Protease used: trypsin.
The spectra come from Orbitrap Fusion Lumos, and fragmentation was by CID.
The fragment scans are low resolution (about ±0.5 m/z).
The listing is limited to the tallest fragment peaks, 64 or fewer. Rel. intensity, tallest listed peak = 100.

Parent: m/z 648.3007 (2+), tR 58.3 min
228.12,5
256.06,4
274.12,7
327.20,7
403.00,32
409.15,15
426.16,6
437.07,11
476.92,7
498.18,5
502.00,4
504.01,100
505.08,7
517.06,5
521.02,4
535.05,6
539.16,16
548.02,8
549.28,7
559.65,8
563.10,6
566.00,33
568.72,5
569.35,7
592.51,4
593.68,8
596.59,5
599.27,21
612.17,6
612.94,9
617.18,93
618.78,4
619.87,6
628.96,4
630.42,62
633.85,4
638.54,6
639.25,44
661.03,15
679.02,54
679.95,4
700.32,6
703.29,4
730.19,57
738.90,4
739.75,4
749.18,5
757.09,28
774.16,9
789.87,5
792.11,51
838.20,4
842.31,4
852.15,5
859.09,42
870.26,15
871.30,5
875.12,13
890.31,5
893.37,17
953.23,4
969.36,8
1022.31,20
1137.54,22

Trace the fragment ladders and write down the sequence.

The neutral mass is 1294.587 Da for the 2+ precursor at m/z 648.3007.

From the C-terminus, the y series, with water plus one proton (19.018) as its origin:
y2 403.00: +383.98 = a gap, perhaps C(+125.05) + R
y3 504.01: +101.01 = T
y4 617.18: +113.17 = L/I
y5 730.19: +113.01 = L/I
y6 859.09: +128.90 = E
y7 1022.31: +163.22 = Y
y8 1137.54: +115.23 = D
From the last y ion to the intact peptide (MH+): 158.05 = a gap, perhaps A + S, or G + T

Series: b; read from: N-terminus; start: a proton (1.007):
b? 274.12: +273.11 = a gap, perhaps S + W
b? 437.07: +162.95 = Y
b? 566.00: +128.93 = E
b? 679.02: +113.02 = L/I
b? 792.11: +113.09 = L/I
b? 893.37: +101.26 = T
Going from the last b ion to the whole peptide (MH+ minus water): 384.21 = a gap, perhaps C(+125.05) + R

From these steps alone: (158.05 Da)DYELLT(383.98 Da). Each L may be isoleucine.

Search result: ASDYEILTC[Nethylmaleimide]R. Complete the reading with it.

Gap 158.05 -> AS (158.069)
Gap 383.98 -> C[Nethylmaleimide]R (384.158)
Its calculated mass is 1294.586 Da, and the precursor gives 1294.587.

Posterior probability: 0.99
What each peak is: 256.06 = b3-H2O+ | 274.12 = b3+ | 403.00 = y2+ | 409.15 = a4+ | 437.07 = b4+ | 504.01 = y3+ | 505.08 = y3+ isotope | 548.02 = b5-H2O+ | 566.00 = b5+ | 612.94 = y9++ | 617.18 = y4+ | 639.25 = precursor-H2O++ | 661.03 = b6-H2O+ | 679.02 = b6+ | 679.95 = b6+ isotope | 730.19 = y5+ | 774.16 = b7-H2O+ | 792.11 = b7+ | 842.31 = y6-NH3+ | 859.09 = y6+ | 875.12 = b8-H2O+ | 893.37 = b8+ | 1022.31 = y7+ | 1137.54 = y8+